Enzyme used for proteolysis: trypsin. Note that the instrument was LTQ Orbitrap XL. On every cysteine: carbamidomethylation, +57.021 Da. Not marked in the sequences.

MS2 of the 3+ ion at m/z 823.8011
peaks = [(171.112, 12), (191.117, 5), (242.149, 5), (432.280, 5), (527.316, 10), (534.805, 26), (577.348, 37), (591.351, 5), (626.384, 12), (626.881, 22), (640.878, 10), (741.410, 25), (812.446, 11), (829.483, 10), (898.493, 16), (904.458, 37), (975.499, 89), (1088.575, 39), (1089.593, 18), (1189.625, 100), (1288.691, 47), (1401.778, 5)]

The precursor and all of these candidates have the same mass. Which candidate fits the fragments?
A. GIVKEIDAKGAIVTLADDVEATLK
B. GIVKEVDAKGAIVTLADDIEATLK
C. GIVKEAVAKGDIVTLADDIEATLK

Best fit: B
Counting the matched b and y ions gives 3 for A, 16 for B and 13 for C.

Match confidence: high, 99%
Peak identities: y11 = 1189.63, y9 = 975.50, y12 = 1288.69, y10 = 1088.58, y8 = 904.46, b11++ = 534.81, b7 = 741.41, b18++ = 898.49, b2 = 171.11, b6 = 626.38, b8 = 812.45, b13++ = 640.88, b5 = 527.32, GAI internal = 242.15, y4 = 432.28, y13 = 1401.78, b12++ = 591.35